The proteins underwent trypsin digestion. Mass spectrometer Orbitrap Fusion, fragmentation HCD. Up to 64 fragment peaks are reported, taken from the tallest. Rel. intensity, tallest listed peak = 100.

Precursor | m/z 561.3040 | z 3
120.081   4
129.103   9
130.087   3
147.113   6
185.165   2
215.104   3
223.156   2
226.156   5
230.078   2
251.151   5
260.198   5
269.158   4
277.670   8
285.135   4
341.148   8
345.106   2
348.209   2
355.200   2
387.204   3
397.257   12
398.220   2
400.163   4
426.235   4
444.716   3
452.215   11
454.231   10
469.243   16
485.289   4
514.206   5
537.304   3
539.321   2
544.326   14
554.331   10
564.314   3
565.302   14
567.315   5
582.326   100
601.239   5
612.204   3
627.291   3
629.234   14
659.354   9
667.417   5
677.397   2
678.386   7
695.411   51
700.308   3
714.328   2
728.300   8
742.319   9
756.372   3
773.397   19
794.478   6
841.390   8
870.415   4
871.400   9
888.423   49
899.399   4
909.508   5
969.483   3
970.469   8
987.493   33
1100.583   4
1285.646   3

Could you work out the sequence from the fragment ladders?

The precursor has m/z 561.3040 and charge 3+, which gives a neutral mass of 1680.890 Da.

y ladder as read from the C-terminus, with water plus a proton (19.018) as the base:
y1 147.113: +128.095 = K
y2 260.198: +113.085 = L/I
y3 397.257: +137.059 = H
y4 544.326: +147.069 = F
y5 659.354: +115.028 = D
y6 773.397: +114.043 = N
y7 888.423: +115.026 = D
y8 987.493: +99.070 = V
y9 1100.583: +113.090 = L/I
Delta (MH+ - last y): 581.31 = an unassigned stretch

Take a proton (1.007) as the start and read the b series from the N-terminus:
b2 226.156: +225.149 = tentatively K + P, order unknown
b3 355.200: +129.044 = E
b4 469.243: +114.043 = N
b5 582.326: +113.083 = L/I
b6 695.411: +113.085 = L/I
b7 794.478: +99.067 = V
b8 909.508: +115.030 = D
b? 1285.646: +376.138 = an unassigned stretch
From the last b ion to the whole peptide (MH+, less water): 378.24 = an unassigned stretch

Together the steps give <gap 225.149>ENLLVDNDFHLK, with each open stretch written as its mass. L is written for L/I.

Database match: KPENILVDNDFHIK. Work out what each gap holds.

225.149: KP, 225.148 by calculation
The whole peptide comes to 1680.884 Da, against 1680.890 measured.

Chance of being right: 99%
Fragment assignments: [(147.113, "y1"), (260.198, "y2"), (397.257, "y3"), (544.326, "y4"), (659.354, "y5"), (773.397, "y6"), (387.204, "y6(2+)"), (888.423, "y7"), (444.716, "y7(2+)"), (987.493, "y8"), (1100.583, "y9"), (226.156, "b2"), (355.200, "b3"), (469.243, "b4"), (582.326, "b5"), (695.411, "b6"), (348.209, "b6(2+)"), (794.478, "b7"), (909.508, "b8"), (1285.646, "b11"), (129.103, "y1-H2O"), (130.087, "y1-NH3"), (756.372, "y6-NH3"), (870.415, "y7-H2O"), (871.400, "y7-NH3"), (969.483, "y8-H2O"), (970.469, "y8-NH3"), (452.215, "b4-NH3"), (564.314, "b5-H2O"), (565.302, "b5-NH3"), (677.397, "b6-H2O"), (678.386, "b6-NH3"), (554.331, "a5"), (667.417, "a6"), (215.104, "int. VD"), (223.156, "int. HI-CO"), (230.078, "int. DN"), (251.151, "int. HI"), (285.135, "int. FH"), (341.148, "int. PEN"), (345.106, "int. DND"), (398.220, "int. FHI"), (400.163, "int. DFH"), (454.231, "int. PENI"), (514.206, "int. NDFH"), (567.315, "int. PENIL"), (120.081, "imm(F)")]